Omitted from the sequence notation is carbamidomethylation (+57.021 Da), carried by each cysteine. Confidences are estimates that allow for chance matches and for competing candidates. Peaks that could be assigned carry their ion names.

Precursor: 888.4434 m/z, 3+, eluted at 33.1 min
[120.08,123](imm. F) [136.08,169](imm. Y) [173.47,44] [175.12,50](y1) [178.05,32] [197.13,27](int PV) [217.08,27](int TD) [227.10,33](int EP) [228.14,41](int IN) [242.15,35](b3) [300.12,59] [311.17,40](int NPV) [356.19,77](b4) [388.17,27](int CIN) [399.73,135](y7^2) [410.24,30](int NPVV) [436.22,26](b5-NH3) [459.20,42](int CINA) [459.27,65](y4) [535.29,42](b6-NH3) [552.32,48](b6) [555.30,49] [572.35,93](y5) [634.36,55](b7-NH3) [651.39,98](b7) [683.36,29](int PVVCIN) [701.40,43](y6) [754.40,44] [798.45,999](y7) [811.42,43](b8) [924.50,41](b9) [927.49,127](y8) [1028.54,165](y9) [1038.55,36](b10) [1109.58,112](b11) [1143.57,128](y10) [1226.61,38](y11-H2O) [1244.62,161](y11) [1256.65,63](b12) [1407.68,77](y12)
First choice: AGINPVVCINAFYTDTEPEINAVR [99%]
Modified residues: only the fixed ones
Formula: C117H183N31O38S
Monoisotopic mass: 2662.3061 Da
Share of listed intensity explained: 94%
Bonds covered: 18 of 23
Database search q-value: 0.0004
Protein match: Formate--tetrahydrofolate ligase (ftsH, Q1PUK7)
Protein positions: 400-423
Protein's organism: Kuenenia stuttgartiensis
Measured neutral mass: 2662.308 Da
Order taken from the database: A1-I3, P5-V6, N21-V23

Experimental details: Sample: Candidatus Kuenenia stuttgartensis. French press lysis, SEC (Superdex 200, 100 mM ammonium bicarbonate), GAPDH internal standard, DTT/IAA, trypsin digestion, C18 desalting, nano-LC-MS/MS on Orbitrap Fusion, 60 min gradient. Conditions of this sample: run type: fraction series; strain: CSTR1; material: cell extract; extract: size exclusion fraction F4 (0.5 mL); fraction: F4. Cleavage enzyme: trypsin. MS2 spectra: HCD, acquired on Orbitrap Fusion.